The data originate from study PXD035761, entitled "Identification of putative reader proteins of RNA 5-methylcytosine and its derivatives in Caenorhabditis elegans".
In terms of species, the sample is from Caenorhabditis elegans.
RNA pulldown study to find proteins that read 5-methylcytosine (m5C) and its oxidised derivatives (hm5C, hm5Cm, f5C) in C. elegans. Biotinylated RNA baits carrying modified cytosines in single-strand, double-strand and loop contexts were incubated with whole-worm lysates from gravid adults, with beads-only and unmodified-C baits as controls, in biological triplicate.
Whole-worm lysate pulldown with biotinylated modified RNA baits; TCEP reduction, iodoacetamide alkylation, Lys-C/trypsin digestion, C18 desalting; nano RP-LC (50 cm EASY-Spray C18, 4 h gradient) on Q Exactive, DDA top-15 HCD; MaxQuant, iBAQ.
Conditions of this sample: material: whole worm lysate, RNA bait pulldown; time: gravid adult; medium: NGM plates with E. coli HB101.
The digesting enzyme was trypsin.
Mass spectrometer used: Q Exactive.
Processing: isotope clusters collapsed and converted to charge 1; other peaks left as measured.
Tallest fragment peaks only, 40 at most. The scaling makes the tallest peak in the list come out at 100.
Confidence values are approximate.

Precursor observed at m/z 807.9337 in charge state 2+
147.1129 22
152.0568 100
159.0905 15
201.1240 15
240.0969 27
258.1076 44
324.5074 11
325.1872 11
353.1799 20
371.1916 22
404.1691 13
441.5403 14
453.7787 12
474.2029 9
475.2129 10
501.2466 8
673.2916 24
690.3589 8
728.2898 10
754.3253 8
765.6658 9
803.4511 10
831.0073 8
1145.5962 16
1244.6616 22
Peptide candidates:
  EQIVQDVISDDLLK (0.90)
Elemental formula: C70H119N17O26
Precursor error: +1.0 ppm
Explained intensity: 44%
Bonds covered: 6 of 13
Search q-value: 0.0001
Protein match: PUM-HD domain-containing protein (puf-9, Q23191)
Protein positions: 557-570
Precursor neutral mass: 1613.853 Da
Order not shown by the fragments: E1-Q2, Q5-V7, S9-L13
Explained peaks:
  258.11 b2
  240.10 b2-H2O
  147.11 y1
  371.19 b3
  1244.66 y11
  353.18 b3-H2O
  1145.60 y10
  201.12 internal IS
  803.45 y7
  690.36 y6